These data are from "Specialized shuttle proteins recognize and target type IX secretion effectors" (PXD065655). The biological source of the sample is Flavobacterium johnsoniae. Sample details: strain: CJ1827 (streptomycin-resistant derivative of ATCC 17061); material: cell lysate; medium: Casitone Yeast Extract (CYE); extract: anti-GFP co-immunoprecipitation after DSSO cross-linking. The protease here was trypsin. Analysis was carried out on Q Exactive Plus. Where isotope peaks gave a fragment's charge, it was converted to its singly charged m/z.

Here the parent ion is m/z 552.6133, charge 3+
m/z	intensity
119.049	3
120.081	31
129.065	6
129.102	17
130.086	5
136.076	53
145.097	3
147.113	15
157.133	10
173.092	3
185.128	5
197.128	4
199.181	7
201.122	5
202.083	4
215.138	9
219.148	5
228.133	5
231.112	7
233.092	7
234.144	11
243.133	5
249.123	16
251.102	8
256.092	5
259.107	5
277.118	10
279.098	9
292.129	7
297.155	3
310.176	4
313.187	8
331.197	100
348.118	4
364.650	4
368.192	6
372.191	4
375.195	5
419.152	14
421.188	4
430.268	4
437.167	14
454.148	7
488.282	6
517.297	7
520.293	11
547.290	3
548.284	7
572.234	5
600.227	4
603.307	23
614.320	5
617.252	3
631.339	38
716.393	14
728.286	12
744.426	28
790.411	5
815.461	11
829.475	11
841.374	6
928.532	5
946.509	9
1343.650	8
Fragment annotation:
y1+ 147.113
y2+ 234.144
y3+ 331.197
y4+ 430.268
y5+ 517.297
y6+ 631.339
y7+ 744.426
y8+ 815.461
y9+ 928.532
b2+ 279.098
b4+ 437.167
b5+ 600.227
b6+ 728.286
b7+ 841.374
y1-H2O+ 129.102
y1-NH3+ 130.086
y3-H2O+ 313.187
y6-NH3+ 614.320
y10-NH3++ 520.293
b3-H2O+ 348.118
b4-H2O+ 419.152
a2+ 251.102
a5+ 572.234
int LA-CO 157.133
int LA 185.128
int VP 197.128
int NS 202.083
int IN 228.133
int YQ 292.129
imm(Y) 136.076
Sequences that fit: {"YDSAYQLAINSVPSK": "near certain"}
Mods: none
Theoretical neutral mass: 1654.8203 Da
Cleavages seen: 12 of 14
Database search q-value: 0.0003
Source protein: Beta-barrel assembly machine subunit BamD (SAMN05444388_104107, A0A1M5MAH7)
Protein positions: 206-220
Organism: Flavobacterium johnsoniae
Measured neutral mass: 1654.818 Da
Order not shown by the fragments: Y1-D2, S3-A4